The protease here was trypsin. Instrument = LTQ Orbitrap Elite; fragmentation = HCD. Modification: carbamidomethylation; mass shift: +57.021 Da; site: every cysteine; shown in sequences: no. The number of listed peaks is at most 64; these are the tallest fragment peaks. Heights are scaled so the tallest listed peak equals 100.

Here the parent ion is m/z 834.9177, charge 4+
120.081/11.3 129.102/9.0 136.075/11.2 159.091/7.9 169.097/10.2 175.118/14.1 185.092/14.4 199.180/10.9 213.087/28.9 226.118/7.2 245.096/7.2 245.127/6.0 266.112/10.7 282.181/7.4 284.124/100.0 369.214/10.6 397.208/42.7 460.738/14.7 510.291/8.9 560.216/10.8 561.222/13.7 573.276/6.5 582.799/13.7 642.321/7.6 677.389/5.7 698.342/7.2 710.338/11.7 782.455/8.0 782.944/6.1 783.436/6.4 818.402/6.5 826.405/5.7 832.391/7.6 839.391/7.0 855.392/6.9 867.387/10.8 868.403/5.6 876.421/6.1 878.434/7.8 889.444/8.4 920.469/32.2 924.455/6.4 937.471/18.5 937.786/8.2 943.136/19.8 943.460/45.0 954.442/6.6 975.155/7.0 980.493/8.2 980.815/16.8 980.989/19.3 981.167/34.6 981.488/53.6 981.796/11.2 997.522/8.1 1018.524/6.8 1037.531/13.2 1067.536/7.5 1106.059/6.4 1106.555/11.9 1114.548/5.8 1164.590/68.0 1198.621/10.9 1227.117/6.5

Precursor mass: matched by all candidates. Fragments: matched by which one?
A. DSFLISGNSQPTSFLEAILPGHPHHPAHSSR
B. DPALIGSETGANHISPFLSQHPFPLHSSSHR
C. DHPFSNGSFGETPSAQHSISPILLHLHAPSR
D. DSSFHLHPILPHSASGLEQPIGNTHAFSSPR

The answer is B, DPALIGSETGANHISPFLSQHPFPLHSSSHR.

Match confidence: 0.99
Explained peaks:
mz,ion
175.118,y1
573.276,y5
710.338,y6
920.469,y8
460.738,y8++
1067.536,y9
1164.590,y10
582.799,y10++
937.471,y16++
980.989,y17++
1037.531,y18++
1106.059,y19++
1227.117,y22++
818.402,y22+++
943.136,y26+++
980.815,y27+++
213.087,b2
284.124,b3
397.208,b4
510.291,b5
642.321,y11-H2O++
266.112,b3-H2O
185.092,a2
369.214,a4
169.097,internal PA
245.127,internal PF
282.181,internal PAL
120.081,immonium F
1106.555,y19++ M+1